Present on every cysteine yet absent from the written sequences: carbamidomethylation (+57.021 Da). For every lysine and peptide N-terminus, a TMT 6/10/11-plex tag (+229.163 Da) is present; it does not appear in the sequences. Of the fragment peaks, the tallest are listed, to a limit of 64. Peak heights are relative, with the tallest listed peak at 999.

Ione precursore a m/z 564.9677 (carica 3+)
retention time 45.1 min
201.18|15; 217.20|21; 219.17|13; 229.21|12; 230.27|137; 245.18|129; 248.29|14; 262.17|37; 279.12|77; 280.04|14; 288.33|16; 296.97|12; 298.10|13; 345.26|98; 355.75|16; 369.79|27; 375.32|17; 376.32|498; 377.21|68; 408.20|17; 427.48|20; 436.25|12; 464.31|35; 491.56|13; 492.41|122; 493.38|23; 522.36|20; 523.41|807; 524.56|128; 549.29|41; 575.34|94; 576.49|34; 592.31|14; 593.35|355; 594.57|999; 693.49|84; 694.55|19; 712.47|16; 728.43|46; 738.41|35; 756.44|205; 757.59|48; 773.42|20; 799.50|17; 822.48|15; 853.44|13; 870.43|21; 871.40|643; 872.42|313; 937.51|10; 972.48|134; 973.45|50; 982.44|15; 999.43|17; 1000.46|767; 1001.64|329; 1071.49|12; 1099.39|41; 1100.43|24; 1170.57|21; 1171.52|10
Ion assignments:
376.32	y1+ +K
523.41	y2+ +F
262.17	y2++
594.57	y3+ +A
693.49	y4+ +V
937.51	y6+ +DE
345.26	b1+ +D
593.35	b3+ +FT
756.44	b4+ +Y
871.40	b5+ +D
1000.46	b6+ +E
1170.57	b8+ +VA
575.34	b3-H2O+
738.41	b4-H2O+
427.48	b5-H2O++
464.31	a2+
728.43	a4+
972.48	a6+
377.21	y1+ isotope
524.56	y2+ isotope
694.55	y4+ isotope
757.59	b4+ isotope
872.42	b5+ isotope
1001.64	b6+ isotope
1171.52	b8+ isotope
Peptide candidates: {"DFTYDEVAFK": 0.99}
Modified residues: only the fixed ones | Error: +0.0 ppm | Intensity explained: 84% | Backbone bonds with an ion: 8 of 9 | Protein match: Sucrase-isomaltase, intestinal (Sis, F8VQM5) | Location: 387-396 | Precursor neutral mass: 1691.881 Da

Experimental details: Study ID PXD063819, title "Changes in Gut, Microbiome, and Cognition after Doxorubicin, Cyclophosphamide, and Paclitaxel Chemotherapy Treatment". Taxonomy: Mus musculus. Protein reduced, alkylated, chloroform/methanol extracted, trypsin digested, TMT 10-plex labelled and pooled; high-pH reversed-phase fractionation into 18 super-fractions; nanoLC C18 on Orbitrap Eclipse with SPS-MS3 reporter quantification. Digestion enzyme: trypsin. The spectra were recorded on Orbitrap Eclipse. Fragments were measured at unit resolution, so match them within 0.5 m/z.